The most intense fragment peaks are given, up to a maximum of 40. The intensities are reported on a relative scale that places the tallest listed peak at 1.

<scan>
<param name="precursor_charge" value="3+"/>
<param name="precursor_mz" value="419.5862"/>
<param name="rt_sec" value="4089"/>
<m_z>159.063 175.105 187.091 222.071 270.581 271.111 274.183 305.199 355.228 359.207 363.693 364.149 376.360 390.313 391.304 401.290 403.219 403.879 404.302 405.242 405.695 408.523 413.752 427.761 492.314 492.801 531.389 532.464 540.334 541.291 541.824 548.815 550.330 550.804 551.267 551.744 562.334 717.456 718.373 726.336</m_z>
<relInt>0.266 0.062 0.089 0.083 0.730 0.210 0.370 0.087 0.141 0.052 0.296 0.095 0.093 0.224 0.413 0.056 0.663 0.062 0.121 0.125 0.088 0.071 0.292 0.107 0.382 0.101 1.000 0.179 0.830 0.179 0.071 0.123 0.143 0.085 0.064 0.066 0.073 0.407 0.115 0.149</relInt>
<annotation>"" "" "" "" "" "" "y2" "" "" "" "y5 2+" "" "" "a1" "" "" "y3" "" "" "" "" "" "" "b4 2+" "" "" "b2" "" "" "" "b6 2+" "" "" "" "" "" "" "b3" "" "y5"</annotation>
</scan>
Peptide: [TMTpro]-LLWHEVR (0.99)
Modifications: a TMTpro tag on the N-terminus; Chemical formula: C53[13C]7H94N14[15N]2O13; Calculated mass: 1255.7362 Da; Precursor mass error: +0.5 ppm; Explained intensity: 38%; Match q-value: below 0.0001; Precursor neutral mass: 1255.737 Da; Residues the ladder does not order: L1-L2

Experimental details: Taxonomy: Streptomyces formicae. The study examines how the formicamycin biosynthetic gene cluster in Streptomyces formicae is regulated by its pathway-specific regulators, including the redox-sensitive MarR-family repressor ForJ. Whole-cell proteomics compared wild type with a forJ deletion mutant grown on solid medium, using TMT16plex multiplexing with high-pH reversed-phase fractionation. Digestion enzyme: trypsin. MS2 spectra: CID, acquired on Orbitrap Eclipse.